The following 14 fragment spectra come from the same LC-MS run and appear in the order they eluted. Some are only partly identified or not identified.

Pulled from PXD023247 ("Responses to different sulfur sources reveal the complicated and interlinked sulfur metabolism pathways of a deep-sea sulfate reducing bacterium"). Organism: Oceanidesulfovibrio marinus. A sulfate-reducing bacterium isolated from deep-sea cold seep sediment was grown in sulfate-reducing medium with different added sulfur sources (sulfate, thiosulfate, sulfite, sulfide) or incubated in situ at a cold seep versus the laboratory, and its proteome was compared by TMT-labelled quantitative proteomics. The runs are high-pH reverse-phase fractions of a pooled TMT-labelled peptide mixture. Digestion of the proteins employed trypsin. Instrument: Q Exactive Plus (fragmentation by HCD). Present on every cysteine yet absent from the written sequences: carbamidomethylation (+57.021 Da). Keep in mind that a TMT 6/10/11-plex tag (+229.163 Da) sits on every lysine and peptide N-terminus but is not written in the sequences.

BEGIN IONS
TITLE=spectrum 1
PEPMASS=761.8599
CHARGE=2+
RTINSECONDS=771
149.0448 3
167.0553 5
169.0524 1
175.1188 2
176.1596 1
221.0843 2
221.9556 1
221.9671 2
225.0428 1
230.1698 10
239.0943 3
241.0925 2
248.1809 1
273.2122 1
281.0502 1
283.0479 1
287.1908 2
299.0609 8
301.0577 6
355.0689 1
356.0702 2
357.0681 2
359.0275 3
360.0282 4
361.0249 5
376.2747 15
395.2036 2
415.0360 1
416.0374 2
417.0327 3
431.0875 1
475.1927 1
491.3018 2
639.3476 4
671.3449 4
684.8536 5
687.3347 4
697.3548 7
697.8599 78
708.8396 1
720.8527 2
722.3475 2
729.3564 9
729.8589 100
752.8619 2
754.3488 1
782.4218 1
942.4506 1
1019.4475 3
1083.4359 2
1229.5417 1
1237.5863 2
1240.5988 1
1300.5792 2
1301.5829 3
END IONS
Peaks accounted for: 376.2747 y1 +K, 491.3018 y2 +D, 782.4218 y4 +YQ, 942.4506 y5 +C, 287.1908 b1 +G, 1083.4359 b7-64, 729.8589 parent-64^2+, 230.1698 cleaved tag
Peptide: GM[+15.9949]M[+15.9949]CYQDK
Probability: 90%
Calculated monoisotopic mass: 1521.7032 Da | Mass error: +1.4 ppm | Taxon: Oceanidesulfovibrio marinus

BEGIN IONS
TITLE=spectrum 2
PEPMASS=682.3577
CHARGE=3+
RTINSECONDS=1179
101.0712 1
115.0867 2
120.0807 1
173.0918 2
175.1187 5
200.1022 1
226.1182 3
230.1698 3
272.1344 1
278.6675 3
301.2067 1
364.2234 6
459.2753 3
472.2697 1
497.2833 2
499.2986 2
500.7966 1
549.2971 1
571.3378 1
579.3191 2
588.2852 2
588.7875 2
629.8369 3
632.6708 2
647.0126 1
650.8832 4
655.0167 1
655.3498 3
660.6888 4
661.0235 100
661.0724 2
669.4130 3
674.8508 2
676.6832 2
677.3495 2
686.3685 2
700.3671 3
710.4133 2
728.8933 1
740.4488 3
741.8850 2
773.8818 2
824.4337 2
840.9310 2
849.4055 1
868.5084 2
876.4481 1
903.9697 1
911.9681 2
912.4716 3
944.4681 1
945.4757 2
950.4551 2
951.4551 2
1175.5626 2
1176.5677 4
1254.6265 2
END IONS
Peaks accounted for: 175.1187 y1 +R, 499.2986 y4 +PLN, 301.2067 b1 +A, 472.2697 b4 +GGG, 571.3378 b5 +V, 364.2234 b6^2+ +R, 579.3191 b10^2+, 700.3671 b13^2+ +GGQ, 773.8818 b14^2+ +M[+15.9949], 272.1344 y2-17, 824.4337 y8-64, 710.4133 b6-17, 1254.6265 b12-17, 661.0235 parent-64^3+, 676.6832 parent-17^3+, 101.0712 Imm-Q, 120.0807 Imm-F, 230.1698 cleaved tag
Peptide: AGGGVRPGFEGGQM[+15.9949]PLNR
Probability: 90%
Calculated monoisotopic mass: 2044.0475 Da | Mass error: +1.8 ppm | Taxon: Oceanidesulfovibrio marinus
Probable second peptide in the scan: TAGPLAQPQTGNEATTTR, 3+, precursor 681.70. Ions: 459.2753 b3, 549.2971 y5, 669.4130 b5, 740.4488 b6, 849.4055 y8, 868.5084 b7, 950.4551 y9, 1175.5626 y11

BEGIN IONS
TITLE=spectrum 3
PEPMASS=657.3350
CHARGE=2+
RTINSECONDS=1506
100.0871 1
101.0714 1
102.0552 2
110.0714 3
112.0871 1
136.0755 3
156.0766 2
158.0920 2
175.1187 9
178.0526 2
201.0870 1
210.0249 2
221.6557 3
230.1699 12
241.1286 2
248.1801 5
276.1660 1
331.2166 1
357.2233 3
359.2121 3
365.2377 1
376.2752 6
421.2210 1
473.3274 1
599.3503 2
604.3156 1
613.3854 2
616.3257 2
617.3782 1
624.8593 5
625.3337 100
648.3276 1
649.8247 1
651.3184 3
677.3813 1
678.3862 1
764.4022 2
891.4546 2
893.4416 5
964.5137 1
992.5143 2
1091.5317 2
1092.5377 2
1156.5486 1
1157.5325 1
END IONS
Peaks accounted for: 175.1187 y1 +R, 421.2210 y3 +VM[+15.9949], 359.2121 b1 +E, 651.3184 b3 +YE, 764.4022 b4 +L, 893.4416 b5 +E, 992.5143 b6 +V, 158.0920 y1-17, 357.2233 y3-64, 599.3503 y5-64, 891.4546 y7-64, 331.2166 a1, 964.5137 a6, 625.3337 parent-64^2+, 648.3276 parent-18^2+, 102.0552 Imm-E, 112.0871 Imm-R-17, 136.0755 Imm-Y, 230.1699 cleaved tag
Peptide: EYELEVM[+15.9949]R
Probability: 99%
Calculated monoisotopic mass: 1312.6536 Da | Mass error: +1.4 ppm | Taxon: Oceanidesulfovibrio marinus

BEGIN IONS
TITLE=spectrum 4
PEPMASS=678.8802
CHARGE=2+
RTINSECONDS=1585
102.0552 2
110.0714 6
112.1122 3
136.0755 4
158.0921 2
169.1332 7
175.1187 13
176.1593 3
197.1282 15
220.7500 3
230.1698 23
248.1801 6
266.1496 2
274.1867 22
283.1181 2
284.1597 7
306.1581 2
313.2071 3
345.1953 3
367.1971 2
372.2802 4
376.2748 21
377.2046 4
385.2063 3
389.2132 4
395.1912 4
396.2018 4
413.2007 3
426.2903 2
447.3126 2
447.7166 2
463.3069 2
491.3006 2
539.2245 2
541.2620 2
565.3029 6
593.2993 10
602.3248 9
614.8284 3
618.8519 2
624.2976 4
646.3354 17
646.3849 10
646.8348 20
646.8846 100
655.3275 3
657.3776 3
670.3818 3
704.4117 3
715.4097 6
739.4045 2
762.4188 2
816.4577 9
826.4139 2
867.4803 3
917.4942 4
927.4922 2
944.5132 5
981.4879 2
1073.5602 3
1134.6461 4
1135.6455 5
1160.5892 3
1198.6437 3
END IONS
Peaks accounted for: 376.2748 y1 +K, 491.3006 y2 +D, 704.4117 y4 +NV, 867.4803 y5 +Y, 377.2046 b1 +M[+15.9949], 981.4879 b6, 426.2903 b2-64, 917.4942 b6-64, 646.8846 parent-64^2+, 136.0755 Imm-Y, 230.1698 cleaved tag
Peptide: M[+15.9949]IYNVDK
Probability: 90%
Calculated monoisotopic mass: 1355.7525 Da | Mass error: -4.9 ppm

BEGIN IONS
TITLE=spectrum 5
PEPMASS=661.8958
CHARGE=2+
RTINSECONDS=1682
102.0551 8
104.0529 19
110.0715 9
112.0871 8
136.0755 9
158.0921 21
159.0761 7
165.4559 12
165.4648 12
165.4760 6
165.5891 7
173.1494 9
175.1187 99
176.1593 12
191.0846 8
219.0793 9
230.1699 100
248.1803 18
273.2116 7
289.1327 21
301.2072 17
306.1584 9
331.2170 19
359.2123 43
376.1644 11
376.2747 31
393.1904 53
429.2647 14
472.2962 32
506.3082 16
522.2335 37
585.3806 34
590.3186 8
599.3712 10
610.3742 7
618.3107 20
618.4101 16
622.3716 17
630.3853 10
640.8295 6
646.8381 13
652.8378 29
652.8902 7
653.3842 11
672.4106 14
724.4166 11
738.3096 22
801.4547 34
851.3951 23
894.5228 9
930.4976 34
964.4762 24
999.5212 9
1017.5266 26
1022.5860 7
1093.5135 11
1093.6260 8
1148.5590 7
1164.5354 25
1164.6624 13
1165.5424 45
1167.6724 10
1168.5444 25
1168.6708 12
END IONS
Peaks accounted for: 376.2747 y1 +K, 610.3742 y3 +SF, 724.4166 y4 +N, 894.5228 y6 +GI, 1022.5860 y7 +Q, 301.2072 b1 +A, 429.2647 b2 +Q, 599.3712 b4 +GI, 273.2116 a1, 652.8902 parent-18^2+, 653.3842 parent-17^2+, 230.1699 cleaved tag
Peptide: AQGINSFK
Probability: 90%
Calculated monoisotopic mass: 1321.7760 Da | Mass error: +0.8 ppm
Probable second peptide in the scan: ELLSEESMR, 2+, precursor 661.85. Ions: 175.1187 y1, 306.1584 y2, 393.1904 y3, 472.2962 b2, 522.2335 y4, 585.3806 b3, 672.4106 b4, 738.3096 y6, 801.4547 b5, 851.3951 y7, 930.4976 b6, 964.4762 y8, 1017.5266 b7

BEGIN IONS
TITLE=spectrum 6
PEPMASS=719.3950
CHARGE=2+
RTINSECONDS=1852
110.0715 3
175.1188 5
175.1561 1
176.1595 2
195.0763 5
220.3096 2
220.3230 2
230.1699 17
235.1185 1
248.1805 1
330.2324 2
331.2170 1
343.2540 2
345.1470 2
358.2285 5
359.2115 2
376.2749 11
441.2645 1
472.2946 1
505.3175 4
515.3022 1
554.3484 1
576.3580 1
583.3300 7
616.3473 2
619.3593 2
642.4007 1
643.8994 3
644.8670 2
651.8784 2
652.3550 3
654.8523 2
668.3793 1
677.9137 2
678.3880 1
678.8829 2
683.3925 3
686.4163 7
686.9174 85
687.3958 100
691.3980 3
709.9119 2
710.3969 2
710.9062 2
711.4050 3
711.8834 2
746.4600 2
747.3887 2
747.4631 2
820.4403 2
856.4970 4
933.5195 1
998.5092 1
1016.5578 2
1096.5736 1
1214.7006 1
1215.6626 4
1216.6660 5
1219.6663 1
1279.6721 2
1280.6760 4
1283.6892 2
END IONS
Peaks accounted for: 376.2749 y1 +K, 505.3175 y2 +E, 691.3980 y3 +W, 820.4403 y4 +E, 933.5195 y5 +L, 358.2285 b1 +Q, 747.3887 b4 +M[+15.9949]LE, 1016.5578 y6-64, 441.2645 b2-64, 554.3484 b3-64, 683.3925 b4-64, 998.5092 b6-64, 330.2324 a1, 687.3958 parent-64^2+, 230.1699 cleaved tag
Peptide: QM[+15.9949]LEWEK
Probability: 90%
Calculated monoisotopic mass: 1436.7739 Da | Mass error: +1.1 ppm

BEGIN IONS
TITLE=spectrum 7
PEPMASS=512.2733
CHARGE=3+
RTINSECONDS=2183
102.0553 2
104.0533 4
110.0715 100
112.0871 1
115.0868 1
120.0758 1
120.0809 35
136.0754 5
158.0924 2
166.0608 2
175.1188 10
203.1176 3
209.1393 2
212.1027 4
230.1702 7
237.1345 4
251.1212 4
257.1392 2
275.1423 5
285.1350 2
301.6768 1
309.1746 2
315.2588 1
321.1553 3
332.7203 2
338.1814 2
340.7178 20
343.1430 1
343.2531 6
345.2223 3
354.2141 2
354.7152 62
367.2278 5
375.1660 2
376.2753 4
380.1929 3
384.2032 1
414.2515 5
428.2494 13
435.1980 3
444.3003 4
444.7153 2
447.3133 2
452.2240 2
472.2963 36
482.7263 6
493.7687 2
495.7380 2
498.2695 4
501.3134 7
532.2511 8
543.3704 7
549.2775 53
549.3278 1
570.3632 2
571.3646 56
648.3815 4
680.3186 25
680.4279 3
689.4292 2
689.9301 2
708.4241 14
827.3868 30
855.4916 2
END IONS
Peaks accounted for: 175.1188 y1 +R, 338.1814 y2 +Y, 452.2240 y3 +N, 549.2775 y4 +P, 275.1423 y4^2+, 680.3186 y5 +M, 827.3868 y6 +F, 482.7263 y7^2+ +H, 343.2531 b1 +L, 472.2963 b2 +E, 571.3646 b3 +V, 708.4241 b4 +H, 354.7152 b4^2+, 855.4916 b5 +F, 428.2494 b5^2+, 493.7687 b6^2+ +M, 158.0924 y1-17, 321.1553 y2-17, 435.1980 y3-17, 315.2588 a1, 444.3003 a2, 543.3704 a3, 680.4279 a4, 209.1393 int VH-28, 212.1027 int PN, 237.1345 int VH, 257.1392 int HF-28, 285.1350 int HF, 343.1430 int MPN, 375.1660 int PNY, 384.2032 int VHF, 102.0553 Imm-E, 104.0533 Imm-M, 110.0715 Imm-H, 112.0871 Imm-R-17, 120.0809 Imm-F, 136.0754 Imm-Y, 230.1702 cleaved tag
Peptide: LEVHFMPNYR
Probability: 99%
Calculated monoisotopic mass: 1533.7965 Da | Mass error: +1.0 ppm | Taxon: Oceanidesulfovibrio marinus

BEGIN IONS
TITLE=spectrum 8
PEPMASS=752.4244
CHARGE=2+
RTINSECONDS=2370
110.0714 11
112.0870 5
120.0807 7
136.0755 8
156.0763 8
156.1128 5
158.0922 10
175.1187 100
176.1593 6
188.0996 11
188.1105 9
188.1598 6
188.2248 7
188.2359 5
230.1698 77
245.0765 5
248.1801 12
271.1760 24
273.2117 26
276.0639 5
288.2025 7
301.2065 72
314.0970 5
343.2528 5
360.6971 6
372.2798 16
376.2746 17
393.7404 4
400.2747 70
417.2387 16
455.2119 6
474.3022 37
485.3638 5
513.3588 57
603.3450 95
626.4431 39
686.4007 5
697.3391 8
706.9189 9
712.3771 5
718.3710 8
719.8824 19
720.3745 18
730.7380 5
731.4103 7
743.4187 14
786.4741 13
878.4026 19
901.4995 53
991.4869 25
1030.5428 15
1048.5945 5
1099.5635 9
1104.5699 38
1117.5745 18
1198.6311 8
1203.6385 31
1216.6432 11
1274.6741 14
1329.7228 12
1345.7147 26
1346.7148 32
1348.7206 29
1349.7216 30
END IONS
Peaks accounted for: 175.1187 y1 +R, 288.2025 y2 +I, 474.3022 y4 +SV, 603.3450 y5 +E, 718.3710 y6 +D, 878.4026 y7 +C, 991.4869 y8 +L, 1104.5699 y9 +L, 1203.6385 y10 +V, 301.2065 b1 +A, 400.2747 b2 +V, 513.3588 b3 +L, 626.4431 b4 +L, 786.4741 b5 +C, 901.4995 b6 +D, 1030.5428 b7 +E, 1117.5745 b8 +S, 1216.6432 b9 +V, 1329.7228 b10 +I, 158.0922 y1-17, 271.1760 y2-17, 1099.5635 b8-18, 1198.6311 b9-18, 273.2117 a1, 372.2798 a2, 485.3638 a3, 743.4187 parent-18^2+, 245.0765 int DE, 276.0639 int CD, 112.0870 Imm-R-17, 230.1698 cleaved tag
Peptide: AVLLCDESVIR
Probability: 99%
Calculated monoisotopic mass: 1502.8330 Da | Mass error: +0.9 ppm | Taxon: Oceanidesulfovibrio marinus

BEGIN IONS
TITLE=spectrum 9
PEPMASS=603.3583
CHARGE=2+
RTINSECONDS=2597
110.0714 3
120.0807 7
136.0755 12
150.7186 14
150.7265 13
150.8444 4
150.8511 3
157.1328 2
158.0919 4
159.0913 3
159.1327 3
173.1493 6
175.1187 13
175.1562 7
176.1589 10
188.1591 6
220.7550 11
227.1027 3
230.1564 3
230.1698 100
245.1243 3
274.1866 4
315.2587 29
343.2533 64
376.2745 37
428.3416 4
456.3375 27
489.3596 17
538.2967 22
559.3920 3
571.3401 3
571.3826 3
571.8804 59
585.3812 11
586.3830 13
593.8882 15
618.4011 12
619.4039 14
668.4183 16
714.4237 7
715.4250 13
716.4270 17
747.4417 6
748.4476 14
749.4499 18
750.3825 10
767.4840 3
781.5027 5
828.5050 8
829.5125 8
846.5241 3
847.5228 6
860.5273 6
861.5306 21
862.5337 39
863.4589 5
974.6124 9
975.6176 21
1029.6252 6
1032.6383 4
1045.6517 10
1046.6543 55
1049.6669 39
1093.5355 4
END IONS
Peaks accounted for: 175.1187 y1 +R, 538.2967 y4 +LYS, 750.3825 y6 +PD, 863.4589 y7 +L, 343.2533 b1 +L, 456.3375 b2 +L, 668.4183 b4 +PD, 781.5027 b5 +L, 158.0919 y1-17, 245.1243 y2-17, 315.2587 a1, 428.3416 a2, 136.0755 Imm-Y, 230.1698 cleaved tag
Peptide: LLPDLYSR
Probability: 98%
Calculated monoisotopic mass: 1204.7019 Da | Mass error: +0.2 ppm

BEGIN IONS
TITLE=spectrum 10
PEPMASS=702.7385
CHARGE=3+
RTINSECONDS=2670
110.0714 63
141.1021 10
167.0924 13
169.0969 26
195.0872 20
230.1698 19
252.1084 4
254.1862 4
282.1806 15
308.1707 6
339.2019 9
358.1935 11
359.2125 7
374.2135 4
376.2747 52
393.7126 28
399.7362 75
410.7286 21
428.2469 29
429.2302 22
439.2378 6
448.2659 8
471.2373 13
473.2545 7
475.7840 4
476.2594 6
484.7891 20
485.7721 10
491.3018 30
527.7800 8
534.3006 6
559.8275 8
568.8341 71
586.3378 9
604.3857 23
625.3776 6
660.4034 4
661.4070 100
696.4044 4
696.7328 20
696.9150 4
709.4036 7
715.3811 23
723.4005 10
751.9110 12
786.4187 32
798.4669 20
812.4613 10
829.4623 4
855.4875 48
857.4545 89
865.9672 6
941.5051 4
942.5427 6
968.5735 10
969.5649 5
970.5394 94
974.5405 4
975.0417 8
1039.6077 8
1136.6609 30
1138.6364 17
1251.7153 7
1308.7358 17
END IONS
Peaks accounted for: 376.2747 y1 +K, 491.3018 y2 +D, 604.3857 y3 +L, 661.4070 y4 +G, 798.4669 y5 +H, 399.7362 y5^2+, 855.4875 y6 +G, 428.2469 y6^2+, 968.5735 y7 +L, 484.7891 y7^2+, 1039.6077 y8 +A, 1136.6609 y9 +P, 568.8341 y9^2+, 625.3776 y10^2+ +L, 359.2125 b1 +E, 473.2545 b2 +N, 586.3378 b3 +L, 715.3811 b4 +E, 786.4187 b5 +A, 857.4545 b6 +A, 970.5394 b7 +L, 1138.6364 b9 +PA, 1251.7153 b10 +L, 1308.7358 b11 +G, 723.4005 b12^2+ +H, 751.9110 b13^2+ +G, 865.9672 b15^2+ +LD, 475.7840 y7-18^2+, 559.8275 y9-18^2+, 829.4623 a6, 942.5427 a7, 696.7328 parent-18^3+, 141.1021 int PA-28, 167.0924 int GH-28, 169.0969 int PA, 195.0872 int GH, 252.1084 int GHG, 282.1806 int ALP, 308.1707 int LGH, 339.2019 int PALG, 476.2594 int PALGH, 110.0714 Imm-H, 230.1698 cleaved tag
Peptide: ENLEAALPALGHGLDK
Probability: 99%
Calculated monoisotopic mass: 2105.1886 Da | Mass error: +2.4 ppm

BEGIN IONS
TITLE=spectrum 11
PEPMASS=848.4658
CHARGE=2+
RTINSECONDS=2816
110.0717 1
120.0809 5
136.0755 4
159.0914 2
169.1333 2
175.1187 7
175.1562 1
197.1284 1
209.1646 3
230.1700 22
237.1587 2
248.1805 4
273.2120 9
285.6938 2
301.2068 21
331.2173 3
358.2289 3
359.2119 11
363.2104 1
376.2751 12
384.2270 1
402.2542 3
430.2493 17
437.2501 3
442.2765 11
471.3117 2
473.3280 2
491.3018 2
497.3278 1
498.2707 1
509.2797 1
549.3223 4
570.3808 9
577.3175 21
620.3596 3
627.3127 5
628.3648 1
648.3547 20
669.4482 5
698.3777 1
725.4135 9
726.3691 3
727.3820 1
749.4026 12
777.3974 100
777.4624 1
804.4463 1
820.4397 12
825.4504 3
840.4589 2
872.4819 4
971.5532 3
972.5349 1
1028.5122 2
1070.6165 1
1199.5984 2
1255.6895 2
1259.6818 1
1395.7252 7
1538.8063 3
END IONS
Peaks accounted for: 175.1187 y1 +R, 437.2501 y3 +YV, 1199.5984 y10, 1395.7252 y12 +PV, 301.2068 b1 +A, 497.3278 b3 +PV, 1259.6818 b10, 273.2120 a1, 120.0809 Imm-F, 136.0755 Imm-Y, 230.1700 cleaved tag
Peptide: APVTSANFLEYVR
Probability: 90%
Calculated monoisotopic mass: 1694.9195 Da | Mass error: -1.4 ppm | Taxon: Oceanidesulfovibrio marinus

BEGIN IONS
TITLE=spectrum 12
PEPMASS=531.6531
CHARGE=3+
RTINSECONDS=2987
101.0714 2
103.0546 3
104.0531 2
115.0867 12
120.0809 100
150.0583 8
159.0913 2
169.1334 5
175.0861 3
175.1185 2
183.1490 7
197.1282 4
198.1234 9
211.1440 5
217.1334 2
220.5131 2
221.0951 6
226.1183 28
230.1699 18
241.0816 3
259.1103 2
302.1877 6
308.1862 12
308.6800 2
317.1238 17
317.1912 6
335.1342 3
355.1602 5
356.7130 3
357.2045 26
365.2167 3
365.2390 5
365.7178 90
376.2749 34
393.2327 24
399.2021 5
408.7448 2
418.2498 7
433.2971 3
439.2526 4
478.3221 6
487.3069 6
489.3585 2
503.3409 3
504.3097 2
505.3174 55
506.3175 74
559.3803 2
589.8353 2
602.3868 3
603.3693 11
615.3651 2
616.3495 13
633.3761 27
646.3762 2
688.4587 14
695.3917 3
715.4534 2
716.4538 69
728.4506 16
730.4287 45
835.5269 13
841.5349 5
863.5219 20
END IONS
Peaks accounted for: 376.2749 y1 +K, 505.3174 y2 +E, 633.3761 y3 +Q, 317.1912 y3^2+, 730.4287 y4 +P, 365.7178 y4^2+, 439.2526 y5^2+ +F, 393.2327 b1 +Y, 506.3175 b2 +L, 603.3693 b3 +P, 716.4538 b4 +L, 863.5219 b5 +F, 487.3069 y2-18, 615.3651 y3-18, 616.3495 y3-17, 308.1862 y3-18^2+, 308.6800 y3-17^2+, 356.7130 y4-18^2+, 357.2045 y4-17^2+, 365.2390 a1, 478.3221 a2, 688.4587 a4, 835.5269 a5, 183.1490 int LP-28, 198.1234 int PQ-28, 211.1440 int LP, 226.1183 int PQ, 355.1602 int PQE, 101.0714 Imm-Q, 120.0809 Imm-F, 230.1699 cleaved tag
Peptide: YLPLFPQEK
Probability: 99%
Calculated monoisotopic mass: 1591.9380 Da | Mass error: -0.3 ppm | Taxon: Oceanidesulfovibrio marinus

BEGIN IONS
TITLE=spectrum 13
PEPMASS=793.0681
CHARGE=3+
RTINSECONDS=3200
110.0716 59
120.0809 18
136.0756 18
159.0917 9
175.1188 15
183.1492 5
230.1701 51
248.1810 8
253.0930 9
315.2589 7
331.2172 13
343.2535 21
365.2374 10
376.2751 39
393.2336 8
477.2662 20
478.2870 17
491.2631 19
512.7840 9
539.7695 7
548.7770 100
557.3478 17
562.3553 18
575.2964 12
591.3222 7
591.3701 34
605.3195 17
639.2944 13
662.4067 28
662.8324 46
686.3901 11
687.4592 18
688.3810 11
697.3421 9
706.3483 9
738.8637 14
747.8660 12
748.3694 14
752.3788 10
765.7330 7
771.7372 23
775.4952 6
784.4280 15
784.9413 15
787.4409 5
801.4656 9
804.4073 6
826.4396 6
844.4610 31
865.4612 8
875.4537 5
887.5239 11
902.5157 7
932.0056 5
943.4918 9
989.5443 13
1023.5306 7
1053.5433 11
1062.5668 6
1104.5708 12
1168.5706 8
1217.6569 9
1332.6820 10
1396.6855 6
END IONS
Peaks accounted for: 175.1188 y1 +R, 639.2944 y5, 752.3788 y6 +L, 865.4612 y7 +L, 1053.5433 y9 +ST, 1168.5706 y10 +D, 1396.6855 y12 +DL, 343.2535 b1 +I, 557.3478 b3 +VD, 686.3901 b4 +E, 787.4409 b5 +T, 844.4610 b6 +G, 491.2631 b7^2+ +H, 548.7770 b8^2+ +D, 605.3195 b9^2+ +L, 662.8324 b10^2+ +D, 706.3483 b11^2+ +S, 575.2964 y5-64, 688.3810 y6-64, 801.4656 y7-64, 902.5157 y8-64, 989.5443 y9-64, 1104.5708 y10-64, 1217.6569 y11-64, 1332.6820 y12-64, 539.7695 b8-18^2+, 697.3421 b11-18^2+, 747.8660 b12-18^2+, 804.4073 b13-18^2+, 315.2589 a1, 771.7372 parent-64^3+, 253.0930 int HD, 110.0716 Imm-H, 230.1701 cleaved tag, 748.3694 b12-18^2+ isotope
Peptide: IVDETGHDLDSTLLSMVM[+15.9949]R
Probability: 60%
Competing matches: IVDETGHDLDSTLLSM[+15.9949]VMR (40%)

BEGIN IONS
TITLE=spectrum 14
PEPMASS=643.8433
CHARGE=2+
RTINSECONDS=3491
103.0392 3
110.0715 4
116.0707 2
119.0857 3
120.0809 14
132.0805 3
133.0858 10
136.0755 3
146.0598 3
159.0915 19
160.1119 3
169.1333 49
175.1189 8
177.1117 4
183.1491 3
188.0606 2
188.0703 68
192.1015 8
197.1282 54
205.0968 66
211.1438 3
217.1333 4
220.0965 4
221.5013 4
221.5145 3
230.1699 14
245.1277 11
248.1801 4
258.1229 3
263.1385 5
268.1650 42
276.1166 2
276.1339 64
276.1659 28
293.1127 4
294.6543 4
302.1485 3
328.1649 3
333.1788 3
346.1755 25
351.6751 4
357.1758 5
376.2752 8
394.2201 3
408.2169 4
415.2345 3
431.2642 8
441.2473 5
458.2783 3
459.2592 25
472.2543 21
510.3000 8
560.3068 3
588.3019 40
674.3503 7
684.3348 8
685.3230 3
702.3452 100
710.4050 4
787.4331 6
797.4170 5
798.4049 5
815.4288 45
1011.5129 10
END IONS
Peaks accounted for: 175.1189 y1 +R, 276.1659 y2 +T, 710.4050 b4, 1011.5129 b6 +WD, 120.0809 Imm-F, 136.0755 Imm-Y, 159.0915 Imm-W, 230.1699 cleaved tag
Peptide: YGFIWDTR
Probability: 85%
Calculated monoisotopic mass: 1285.6658 Da | Mass error: +4.8 ppm | Taxon: Oceanidesulfovibrio marinus